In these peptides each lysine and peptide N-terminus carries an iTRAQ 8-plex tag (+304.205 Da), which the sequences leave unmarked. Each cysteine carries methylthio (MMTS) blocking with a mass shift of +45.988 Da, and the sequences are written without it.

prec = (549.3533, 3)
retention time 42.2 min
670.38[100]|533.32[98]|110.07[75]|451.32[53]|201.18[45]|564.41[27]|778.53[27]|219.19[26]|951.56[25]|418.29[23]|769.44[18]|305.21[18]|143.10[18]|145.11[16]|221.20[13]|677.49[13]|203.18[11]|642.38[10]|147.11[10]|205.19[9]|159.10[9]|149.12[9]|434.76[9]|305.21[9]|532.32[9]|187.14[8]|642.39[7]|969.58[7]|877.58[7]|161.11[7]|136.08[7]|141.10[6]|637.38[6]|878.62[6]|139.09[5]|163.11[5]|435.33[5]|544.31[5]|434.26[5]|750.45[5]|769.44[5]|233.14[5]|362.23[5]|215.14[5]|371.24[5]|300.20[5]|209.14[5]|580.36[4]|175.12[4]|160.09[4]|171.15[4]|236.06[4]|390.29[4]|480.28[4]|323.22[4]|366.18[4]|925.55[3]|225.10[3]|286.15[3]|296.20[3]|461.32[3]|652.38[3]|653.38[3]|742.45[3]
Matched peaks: y1 +K (451.32), y2 +I (564.41), y3 +I (677.49), y4 +T (778.53), b1 +L (418.29), b2 +D (533.32), b3 +H (670.38), b4 +V (769.44), b5²⁺ +V (434.76), b6 +T (969.58), b3-H2O (652.38), b6-H2O (951.56), a3 (642.39), internal TI-CO (187.14), internal TI (215.14), imm(H) (110.07), whole tag (305.21)
Call: LDHVVTIIK (prob. 99%)
Elemental formula: C62[13C]14H132N18[15N]2O19
Precursor error: -0.4 ppm
Matched intensity: 59%
Bond coverage: 8 of 8

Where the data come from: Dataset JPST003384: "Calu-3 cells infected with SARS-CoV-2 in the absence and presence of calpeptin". The material is from Homo sapiens. Conditions of this sample: strain: Calu-3; material: cells. The digest was prepared with trypsin. The instrument was TripleTOF 5600.